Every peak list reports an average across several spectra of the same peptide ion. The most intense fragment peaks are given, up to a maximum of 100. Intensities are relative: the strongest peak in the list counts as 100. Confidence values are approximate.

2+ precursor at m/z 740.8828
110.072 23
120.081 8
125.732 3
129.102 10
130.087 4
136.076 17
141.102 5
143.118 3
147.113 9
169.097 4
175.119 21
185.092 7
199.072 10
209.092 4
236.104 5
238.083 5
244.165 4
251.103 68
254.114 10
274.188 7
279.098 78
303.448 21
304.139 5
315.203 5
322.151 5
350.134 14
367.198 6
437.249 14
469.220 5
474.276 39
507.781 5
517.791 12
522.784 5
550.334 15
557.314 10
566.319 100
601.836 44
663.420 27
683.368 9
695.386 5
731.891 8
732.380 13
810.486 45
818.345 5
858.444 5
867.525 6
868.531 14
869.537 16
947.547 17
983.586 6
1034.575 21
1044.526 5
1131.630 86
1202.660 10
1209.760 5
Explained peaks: 175.12 -> y1 | 274.19 -> y2 | 437.25 -> y3 | 550.33 -> y4 | 663.42 -> y5 | 810.49 -> y6 | 947.55 -> y7 | 474.28 -> y7^2+ | 1034.58 -> y8 | 517.79 -> y8^2+ | 1131.63 -> y9 | 566.32 -> y9^2+ | 1202.66 -> y10 | 601.84 -> y10^2+ | 683.37 -> y11^2+ | 279.10 -> b2 | 350.13 -> b3 | 818.35 -> b7 | 557.31 -> y9-H2O^2+ | 251.10 -> a2 | 141.10 -> internal-AP-CO | 169.10 -> internal-AP | 185.09 -> internal-PS | 304.14 -> internal-PSH-H2O | 322.15 -> internal-PSH | 469.22 -> internal-PSHF | 695.39 -> internal-PSHFLL | 110.07 -> immonium H | 120.08 -> immonium F | 136.08 -> immonium Y
Peptide: DYAPSHFLLYVR
Estimated confidence: almost certain, 99%
Modifications: none; Molecular formula: C71H101N17O18; Calculated monoisotopic mass: 1479.7510 Da; Share of listed intensity explained: 79%; Protein match: Cellulose synthase operon protein C (bcsC, P37650); Protein's organism: Escherichia coli

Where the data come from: The biological source of the sample is Escherichia coli. Frag. method: HCD.